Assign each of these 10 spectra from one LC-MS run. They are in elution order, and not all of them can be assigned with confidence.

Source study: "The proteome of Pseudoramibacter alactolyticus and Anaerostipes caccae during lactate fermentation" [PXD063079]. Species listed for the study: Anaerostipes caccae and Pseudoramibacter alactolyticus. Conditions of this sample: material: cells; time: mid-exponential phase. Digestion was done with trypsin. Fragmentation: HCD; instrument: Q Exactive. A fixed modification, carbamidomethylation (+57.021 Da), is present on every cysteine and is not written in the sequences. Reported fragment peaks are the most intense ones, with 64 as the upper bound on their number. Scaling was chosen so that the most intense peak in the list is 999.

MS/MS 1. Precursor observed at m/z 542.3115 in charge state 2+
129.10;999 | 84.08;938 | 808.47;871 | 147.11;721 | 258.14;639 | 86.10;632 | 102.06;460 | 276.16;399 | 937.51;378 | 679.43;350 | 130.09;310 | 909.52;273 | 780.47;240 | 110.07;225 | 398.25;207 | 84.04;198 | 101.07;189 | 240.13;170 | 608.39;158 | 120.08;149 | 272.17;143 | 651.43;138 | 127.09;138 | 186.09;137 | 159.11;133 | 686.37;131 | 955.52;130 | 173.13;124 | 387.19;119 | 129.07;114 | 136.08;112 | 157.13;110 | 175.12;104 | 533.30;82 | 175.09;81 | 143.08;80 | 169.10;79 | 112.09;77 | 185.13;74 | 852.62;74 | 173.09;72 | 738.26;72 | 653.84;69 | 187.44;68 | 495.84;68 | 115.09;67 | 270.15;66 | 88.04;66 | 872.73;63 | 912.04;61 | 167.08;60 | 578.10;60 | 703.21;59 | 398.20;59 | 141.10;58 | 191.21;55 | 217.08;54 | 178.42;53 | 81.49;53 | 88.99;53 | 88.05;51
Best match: GALRPLAEEK
Assignment confidence: 95%
Precursor error: +0.0 ppm; Intensity explained: 72%; Organism: Pseudoramibacter alactolyticus; Precursor neutral mass: 1082.608 Da; Order not shown by the fragments: G1-A2, L3-R4, P5-L6
Annotation: 147.11 -> y1, 276.16 -> y2, 686.37 -> y6, 129.07 -> b2, 398.25 -> b4, 608.39 -> b6, 679.43 -> b7, 808.47 -> b8, 937.51 -> b9, 129.10 -> y1-H2O, 130.09 -> y1-NH3, 258.14 -> y2-H2O, 387.19 -> y3-H2O, 101.07 -> a2, 651.43 -> a7, 909.52 -> a9, 533.30 -> p-H2O++, 157.13 -> int. AL-CO, 185.13 -> int. AL, 84.04 -> imm. E-H2O, 84.08 -> imm. K-NH3, 86.10 -> imm. L/I, 102.06 -> imm. E, 112.09 -> imm. R-NH3

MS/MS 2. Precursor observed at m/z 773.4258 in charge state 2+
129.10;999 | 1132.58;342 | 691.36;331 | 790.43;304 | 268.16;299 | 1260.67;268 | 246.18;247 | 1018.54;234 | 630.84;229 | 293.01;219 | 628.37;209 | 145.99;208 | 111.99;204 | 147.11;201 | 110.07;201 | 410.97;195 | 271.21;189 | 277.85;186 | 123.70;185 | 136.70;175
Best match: ATLKDVQVGDTATVK
Assignment confidence: 95%
Precursor error: -2.5 ppm; Intensity explained: 63%; Organism: Pseudoramibacter alactolyticus; Precursor neutral mass: 1544.837 Da; Order not shown by the fragments: A1-L3, D5-V6, G9-T13
Annotation: 147.11 -> y1, 246.18 -> y2, 691.36 -> y7, 790.43 -> y8, 1132.58 -> y11, 1260.67 -> y12, 630.84 -> y12++, 628.37 -> b6, 129.10 -> y1-H2O, 268.16 -> b3-H2O

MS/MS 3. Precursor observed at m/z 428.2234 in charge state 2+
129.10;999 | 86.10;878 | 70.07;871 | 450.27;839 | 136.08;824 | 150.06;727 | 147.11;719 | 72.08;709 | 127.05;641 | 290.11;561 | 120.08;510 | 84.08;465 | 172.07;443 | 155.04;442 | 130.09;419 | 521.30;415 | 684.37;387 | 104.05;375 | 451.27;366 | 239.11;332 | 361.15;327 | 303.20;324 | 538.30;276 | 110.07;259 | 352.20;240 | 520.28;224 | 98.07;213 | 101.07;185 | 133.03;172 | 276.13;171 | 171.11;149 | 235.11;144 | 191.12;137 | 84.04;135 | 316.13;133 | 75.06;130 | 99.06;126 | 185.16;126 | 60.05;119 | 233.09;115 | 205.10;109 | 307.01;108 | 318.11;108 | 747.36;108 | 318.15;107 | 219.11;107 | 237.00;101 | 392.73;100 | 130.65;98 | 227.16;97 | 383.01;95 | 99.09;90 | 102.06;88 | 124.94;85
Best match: GNYAFGVK
Assignment confidence: 90%
Precursor error: +4.2 ppm; Intensity explained: 46%; Organism: Pseudoramibacter alactolyticus; Precursor neutral mass: 854.432 Da; Order not shown by the fragments: G1-N2, G6-V7
Annotation: 147.11 -> y1, 303.20 -> y3, 450.27 -> y4, 521.30 -> y5, 684.37 -> y6, 172.07 -> b2, 129.10 -> y1-H2O, 130.09 -> y1-NH3, 155.04 -> b2-NH3, 318.11 -> b3-NH3, 276.13 -> int. AFG, 72.08 -> imm. V, 84.08 -> imm. K-NH3, 120.08 -> imm. F, 136.08 -> imm. Y

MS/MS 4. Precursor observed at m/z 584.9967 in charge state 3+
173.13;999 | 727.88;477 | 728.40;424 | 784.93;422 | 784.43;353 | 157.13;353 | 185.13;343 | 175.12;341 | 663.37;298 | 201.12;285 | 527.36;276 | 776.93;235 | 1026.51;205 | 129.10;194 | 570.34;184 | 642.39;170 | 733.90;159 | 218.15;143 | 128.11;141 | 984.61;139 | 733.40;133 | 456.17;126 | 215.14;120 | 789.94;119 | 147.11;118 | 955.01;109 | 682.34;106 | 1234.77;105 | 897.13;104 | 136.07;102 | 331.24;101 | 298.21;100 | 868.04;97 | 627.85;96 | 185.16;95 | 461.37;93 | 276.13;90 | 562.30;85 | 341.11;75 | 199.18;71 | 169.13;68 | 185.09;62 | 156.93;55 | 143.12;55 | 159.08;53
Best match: TVSACHILTKDPVLAK
Assignment confidence: 95%
Precursor error: +4.5 ppm; Intensity explained: 38%; Organism: Pseudoramibacter alactolyticus; Precursor neutral mass: 1751.968 Da; Order not shown by the fragments: T1-V2, A4-C5, H6-I7, L8-K10, P12-V13
Annotation: 147.11 -> y1, 218.15 -> y2, 331.24 -> y3, 527.36 -> y5, 642.39 -> y6, 984.61 -> y9, 1234.77 -> y11, 733.40 -> y13++, 776.93 -> y14++, 201.12 -> b2, 129.10 -> y1-H2O, 173.13 -> a2, 456.17 -> int. SACH, 733.90 -> y13++ isotope

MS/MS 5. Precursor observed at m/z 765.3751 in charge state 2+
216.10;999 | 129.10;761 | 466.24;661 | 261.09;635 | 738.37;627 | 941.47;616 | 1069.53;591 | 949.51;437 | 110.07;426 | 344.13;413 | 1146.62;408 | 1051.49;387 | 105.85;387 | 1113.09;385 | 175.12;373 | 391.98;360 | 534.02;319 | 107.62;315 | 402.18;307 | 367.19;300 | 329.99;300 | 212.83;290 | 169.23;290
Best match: METVQTNFIYQR
Assignment confidence: 90%
Precursor error: +0.8 ppm; Intensity explained: 31%; Organism: Pseudoramibacter alactolyticus; Precursor neutral mass: 1528.736 Da; Order not shown by the fragments: M1-E2, T3-V4, T6-I9, Y10-Q11
Annotation: 175.12 -> y1, 466.24 -> y3, 941.47 -> y7, 1069.53 -> y8, 261.09 -> b2, 344.13 -> b3-H2O

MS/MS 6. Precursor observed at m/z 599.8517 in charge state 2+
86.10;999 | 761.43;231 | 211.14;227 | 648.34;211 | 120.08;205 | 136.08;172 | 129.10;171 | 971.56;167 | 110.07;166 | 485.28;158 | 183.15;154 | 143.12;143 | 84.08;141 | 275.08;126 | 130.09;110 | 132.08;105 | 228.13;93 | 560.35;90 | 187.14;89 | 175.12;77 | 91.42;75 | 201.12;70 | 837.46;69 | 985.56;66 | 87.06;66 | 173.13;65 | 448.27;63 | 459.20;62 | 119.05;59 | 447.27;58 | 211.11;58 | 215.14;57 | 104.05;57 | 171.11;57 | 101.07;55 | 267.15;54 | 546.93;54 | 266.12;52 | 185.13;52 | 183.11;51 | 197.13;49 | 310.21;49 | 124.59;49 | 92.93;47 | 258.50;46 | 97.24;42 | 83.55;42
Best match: LNPLIYPGVGR
Assignment confidence: 85%
Precursor error: +1.5 ppm; Intensity explained: 49%; Organism: Pseudoramibacter alactolyticus; Precursor neutral mass: 1197.689 Da; Order not shown by the fragments: L1-N2, P3-L4, P7-G10
Annotation: 175.12 -> y1, 485.28 -> y5, 648.34 -> y6, 761.43 -> y7, 971.56 -> y9, 228.13 -> b2, 211.11 -> b2-NH3, 183.15 -> int. PL-CO, 211.14 -> int. PL, 86.10 -> imm. L/I, 87.06 -> imm. N, 136.08 -> imm. Y

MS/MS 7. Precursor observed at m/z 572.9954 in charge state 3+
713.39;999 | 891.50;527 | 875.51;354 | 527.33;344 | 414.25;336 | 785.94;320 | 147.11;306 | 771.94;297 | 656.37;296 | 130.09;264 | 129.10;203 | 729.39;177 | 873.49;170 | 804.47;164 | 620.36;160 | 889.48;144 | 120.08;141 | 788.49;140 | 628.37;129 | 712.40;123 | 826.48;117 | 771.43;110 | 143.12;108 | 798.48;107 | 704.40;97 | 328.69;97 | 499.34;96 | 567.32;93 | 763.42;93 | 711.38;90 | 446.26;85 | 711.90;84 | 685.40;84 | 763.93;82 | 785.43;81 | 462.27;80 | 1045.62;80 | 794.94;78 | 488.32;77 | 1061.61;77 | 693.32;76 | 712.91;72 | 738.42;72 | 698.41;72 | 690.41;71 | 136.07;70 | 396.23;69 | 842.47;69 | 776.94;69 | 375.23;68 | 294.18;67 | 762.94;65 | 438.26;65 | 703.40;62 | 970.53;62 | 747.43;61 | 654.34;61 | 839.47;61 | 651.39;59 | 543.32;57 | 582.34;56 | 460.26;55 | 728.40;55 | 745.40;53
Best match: unassigned
Precursor neutral mass: 1715.964 Da
Several fragments fit a peptide of similar m/z: KFGGSDTLATSYILSR/3 at m/z 572.64, with 375.23 -> y3, 488.32 -> y4, 651.39 -> y5, 693.32 -> b7, 738.42 -> y6, 839.47 -> y7

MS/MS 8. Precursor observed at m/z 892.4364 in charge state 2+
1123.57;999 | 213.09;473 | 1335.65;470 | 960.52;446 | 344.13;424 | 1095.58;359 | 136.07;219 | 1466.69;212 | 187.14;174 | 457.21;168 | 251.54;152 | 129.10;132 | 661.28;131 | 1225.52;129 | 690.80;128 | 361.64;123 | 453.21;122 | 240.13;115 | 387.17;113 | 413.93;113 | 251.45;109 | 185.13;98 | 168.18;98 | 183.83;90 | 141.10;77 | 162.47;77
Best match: TLTDRYPLYPDMIAD
Assignment confidence: 80%
Precursor neutral mass: 1782.858 Da
Annotation: 661.28 -> y6, 960.52 -> b8, 1123.57 -> b9, 1335.65 -> b11, 1466.69 -> b12, 187.14 -> a2, 1095.58 -> a9, 185.13 -> int. IA, 213.09 -> int. PD, 344.13 -> int. PDM, 457.21 -> int. PDMI, 136.07 -> imm. Y

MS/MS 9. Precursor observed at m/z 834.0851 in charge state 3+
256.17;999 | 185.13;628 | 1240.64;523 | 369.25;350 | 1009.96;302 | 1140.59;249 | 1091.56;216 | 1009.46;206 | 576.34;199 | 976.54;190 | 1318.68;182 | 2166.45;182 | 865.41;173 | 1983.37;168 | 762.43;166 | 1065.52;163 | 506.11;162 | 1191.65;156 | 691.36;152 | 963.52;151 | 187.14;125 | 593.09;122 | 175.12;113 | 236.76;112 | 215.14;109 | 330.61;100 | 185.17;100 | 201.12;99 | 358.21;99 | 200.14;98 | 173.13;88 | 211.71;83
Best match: unidentified
Precursor neutral mass: 2499.233 Da

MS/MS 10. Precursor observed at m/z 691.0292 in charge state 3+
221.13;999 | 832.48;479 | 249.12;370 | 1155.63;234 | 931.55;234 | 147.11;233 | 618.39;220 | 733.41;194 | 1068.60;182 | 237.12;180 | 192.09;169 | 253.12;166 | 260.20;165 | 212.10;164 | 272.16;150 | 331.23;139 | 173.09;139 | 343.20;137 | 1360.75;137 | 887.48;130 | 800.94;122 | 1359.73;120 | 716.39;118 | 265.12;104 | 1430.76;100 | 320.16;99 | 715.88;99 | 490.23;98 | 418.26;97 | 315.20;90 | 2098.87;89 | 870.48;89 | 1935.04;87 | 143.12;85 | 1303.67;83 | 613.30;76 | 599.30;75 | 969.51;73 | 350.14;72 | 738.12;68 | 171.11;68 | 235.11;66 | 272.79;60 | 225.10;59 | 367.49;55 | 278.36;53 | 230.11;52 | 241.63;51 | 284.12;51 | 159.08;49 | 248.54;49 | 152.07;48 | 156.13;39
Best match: none found
Precursor neutral mass: 2070.066 Da